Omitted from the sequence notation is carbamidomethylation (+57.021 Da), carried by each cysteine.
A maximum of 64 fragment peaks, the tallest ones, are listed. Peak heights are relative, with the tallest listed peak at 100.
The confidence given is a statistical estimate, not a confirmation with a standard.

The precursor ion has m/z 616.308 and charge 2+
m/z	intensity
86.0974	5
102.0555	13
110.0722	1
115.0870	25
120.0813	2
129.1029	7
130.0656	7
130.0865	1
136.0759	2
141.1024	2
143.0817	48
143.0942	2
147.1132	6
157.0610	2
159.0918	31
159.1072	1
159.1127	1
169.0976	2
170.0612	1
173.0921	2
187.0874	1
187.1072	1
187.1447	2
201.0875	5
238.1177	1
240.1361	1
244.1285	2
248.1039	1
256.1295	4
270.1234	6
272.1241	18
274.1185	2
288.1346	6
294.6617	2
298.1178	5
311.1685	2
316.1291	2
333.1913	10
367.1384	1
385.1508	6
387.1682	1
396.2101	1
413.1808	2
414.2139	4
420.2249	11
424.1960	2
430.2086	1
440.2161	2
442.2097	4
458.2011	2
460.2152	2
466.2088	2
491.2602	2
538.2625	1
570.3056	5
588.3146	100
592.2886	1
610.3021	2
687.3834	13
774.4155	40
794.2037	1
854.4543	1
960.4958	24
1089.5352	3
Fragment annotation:
| m/z | ion |
|---|---|
| 147.11 | y1 +K |
| 333.19 | y2 +W |
| 420.22 | y3 +S |
| 491.26 | y4 +A |
| 588.31 | y5 +P |
| 294.66 | y5 2+ |
| 687.38 | y6 +V |
| 774.42 | y7 +S |
| 960.50 | y8 +W |
| 1089.54 | y9 +E |
| 143.08 | b2 +AA |
| 272.12 | b3 +E |
| 458.20 | b4 +W |
| 129.10 | y1-H2O |
| 130.09 | y1-NH3 |
| 570.31 | y5-H2O |
| 115.09 | a2 |
| 244.13 | a3 |
| 430.21 | a4 |
| 141.10 | internal-PA-CO |
| 159.11 | internal-SV-CO |
| 169.10 | internal-PA |
| 173.09 | internal-AE-CO |
| 187.11 | internal-SV |
| 201.09 | internal-AE |
| 238.12 | internal-PAS-H2O |
| 256.13 | internal-PAS |
| 274.12 | internal-WS |
| 288.13 | internal-EW-CO |
| 298.12 | internal-EW-H2O |
| 316.13 | internal-EW |
| 387.17 | internal-AEW |
| 442.21 | internal-PASW |
| 102.06 | imm. E |
| 159.09 | imm. W |
Best match: AAEWSVPASWK
Estimated confidence: 99%
Competing matches: none in contention
Formula: C58H82N14O16
Intensity explained: 86%
Bond coverage: 9 of 10
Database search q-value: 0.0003
Organism: Verticillium dahliae
Measured neutral mass: 1230.601 Da
Cleavage: one end was not made by the enzyme

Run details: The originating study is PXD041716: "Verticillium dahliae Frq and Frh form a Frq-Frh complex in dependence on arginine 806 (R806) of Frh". The sample is from Verticillium dahliae JR2. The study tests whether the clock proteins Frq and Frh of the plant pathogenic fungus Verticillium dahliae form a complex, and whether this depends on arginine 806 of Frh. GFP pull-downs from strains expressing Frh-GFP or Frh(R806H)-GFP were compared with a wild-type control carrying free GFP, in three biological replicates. Sample details: strain: JR2; material: mycelium; medium: simulated xylem medium; time: 2 days; extract: GFP pull-down eluate. The digestion used trypsin. These spectra were measured on Q Exactive HF. Multiply charged fragments may be listed at their singly charged m/z, since the data were charge-deconvoluted.